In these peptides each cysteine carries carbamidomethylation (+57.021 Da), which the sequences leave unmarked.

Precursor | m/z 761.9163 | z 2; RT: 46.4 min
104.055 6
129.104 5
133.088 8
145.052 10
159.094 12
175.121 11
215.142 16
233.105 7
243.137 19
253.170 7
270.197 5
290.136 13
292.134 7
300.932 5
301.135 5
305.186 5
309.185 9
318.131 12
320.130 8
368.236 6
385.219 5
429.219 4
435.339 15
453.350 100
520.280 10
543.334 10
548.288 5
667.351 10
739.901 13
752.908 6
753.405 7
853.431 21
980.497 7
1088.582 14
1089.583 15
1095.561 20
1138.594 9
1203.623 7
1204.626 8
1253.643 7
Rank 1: IRDAFTFEGTPIR
P(correct): 90%
Modified residues: none; Molecular formula: C69H107N19O20; Cleavages seen: 4 of 12; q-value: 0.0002; Measured neutral mass: 1521.818 Da; Residues the ladder does not order: I1-R2, A4-E8, G9-I12
Labelled peaks: 175.121 = y1 | 543.334 = y5 | 1138.594 = y10 | 1253.643 = y11 | 270.197 = b2 | 385.219 = b3 | 980.497 = b8 | 368.236 = y3-NH3 | 253.170 = b2-NH3 | 752.908 = p-H2O²⁺ | 753.405 = p-NH3²⁺

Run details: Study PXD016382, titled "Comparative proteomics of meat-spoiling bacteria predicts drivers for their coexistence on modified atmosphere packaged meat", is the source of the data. Experimental condition: material: bacterial cells; medium: meat simulation medium; time: exponential growth phase. Protease: trypsin. Acquisition details: instrument Q Exactive HF-X, fragmentation HCD.